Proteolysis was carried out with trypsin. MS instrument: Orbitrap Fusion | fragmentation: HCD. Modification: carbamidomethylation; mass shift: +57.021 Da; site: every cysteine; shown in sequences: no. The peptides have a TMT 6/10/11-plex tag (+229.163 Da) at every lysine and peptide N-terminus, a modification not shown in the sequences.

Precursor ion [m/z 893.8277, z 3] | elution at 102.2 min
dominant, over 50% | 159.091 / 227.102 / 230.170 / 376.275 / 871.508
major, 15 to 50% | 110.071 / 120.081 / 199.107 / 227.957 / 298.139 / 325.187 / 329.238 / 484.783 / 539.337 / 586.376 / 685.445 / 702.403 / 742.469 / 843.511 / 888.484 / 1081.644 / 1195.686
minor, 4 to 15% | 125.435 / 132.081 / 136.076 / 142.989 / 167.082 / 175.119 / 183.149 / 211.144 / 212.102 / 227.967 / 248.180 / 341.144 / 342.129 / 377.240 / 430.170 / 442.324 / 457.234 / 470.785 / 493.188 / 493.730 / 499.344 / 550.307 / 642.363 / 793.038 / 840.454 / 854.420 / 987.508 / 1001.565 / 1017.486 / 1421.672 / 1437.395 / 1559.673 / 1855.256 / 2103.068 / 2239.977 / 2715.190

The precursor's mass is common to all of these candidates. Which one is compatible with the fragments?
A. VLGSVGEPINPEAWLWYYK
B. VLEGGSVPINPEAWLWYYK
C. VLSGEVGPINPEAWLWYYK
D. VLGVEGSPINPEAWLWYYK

A

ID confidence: 99%
Fragment matches:
mz,ion
376.275,y1
539.337,y2
702.403,y3
888.484,y4
1001.565,y5
329.238,b1
442.324,b2
499.344,b3
586.376,b4
685.445,b5
742.469,b6
871.508,b7
1081.644,b9
1195.686,b10
843.511,a7
183.149,PI-CO internal
199.107,EP-CO internal
211.144,PI internal
212.102,NP internal
227.102,EP internal
298.139,PEA internal
325.187,PIN internal
341.144,NPE internal
136.076,immonium Y
159.091,immonium W
230.170,whole tag